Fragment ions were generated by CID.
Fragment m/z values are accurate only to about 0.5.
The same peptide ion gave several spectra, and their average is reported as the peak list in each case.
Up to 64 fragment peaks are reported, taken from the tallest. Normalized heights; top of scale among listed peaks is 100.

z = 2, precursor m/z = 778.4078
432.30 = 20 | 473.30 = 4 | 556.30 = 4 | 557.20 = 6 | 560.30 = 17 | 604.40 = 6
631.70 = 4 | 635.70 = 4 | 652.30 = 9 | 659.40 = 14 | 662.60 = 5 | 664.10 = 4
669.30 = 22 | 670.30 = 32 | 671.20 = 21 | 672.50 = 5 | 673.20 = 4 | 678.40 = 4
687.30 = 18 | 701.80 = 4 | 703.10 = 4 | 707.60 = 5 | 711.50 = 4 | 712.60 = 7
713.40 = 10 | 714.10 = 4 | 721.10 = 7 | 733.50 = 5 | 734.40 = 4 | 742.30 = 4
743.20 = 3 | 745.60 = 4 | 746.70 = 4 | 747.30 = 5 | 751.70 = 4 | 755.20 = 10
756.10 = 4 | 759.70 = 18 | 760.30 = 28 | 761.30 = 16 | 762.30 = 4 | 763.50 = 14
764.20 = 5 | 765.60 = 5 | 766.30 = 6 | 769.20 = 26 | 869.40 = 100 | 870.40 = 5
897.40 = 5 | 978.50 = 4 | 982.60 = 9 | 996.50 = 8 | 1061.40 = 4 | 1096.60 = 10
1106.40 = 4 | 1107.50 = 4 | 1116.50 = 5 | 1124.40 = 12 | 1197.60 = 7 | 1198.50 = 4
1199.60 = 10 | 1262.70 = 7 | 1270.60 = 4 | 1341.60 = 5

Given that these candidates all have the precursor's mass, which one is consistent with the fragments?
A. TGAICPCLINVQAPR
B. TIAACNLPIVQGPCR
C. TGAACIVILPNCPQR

B - TIAACNLPIVQGPCR. Compare the matched b and y ions: 3 for A, 15 for B and 2 for C.

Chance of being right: 99%
What each peak is: 432.30 [y4], 556.30 [b6-H2O], 557.20 [b6-NH3], 560.30 [y5], 659.40 [y6], 669.30 [b7-H2O], 670.30 [b7-NH3], 687.30 [b7], 766.30 [b8-H2O], 769.20 [precursor-H2O 2+], 869.40 [y8], 870.40 [y8 iso1], 897.40 [b9], 978.50 [b10-H2O], 982.60 [y9], 996.50 [b10], 1096.60 [y10], 1124.40 [b11], 1199.60 [y11], 1270.60 [y12], 1341.60 [y13]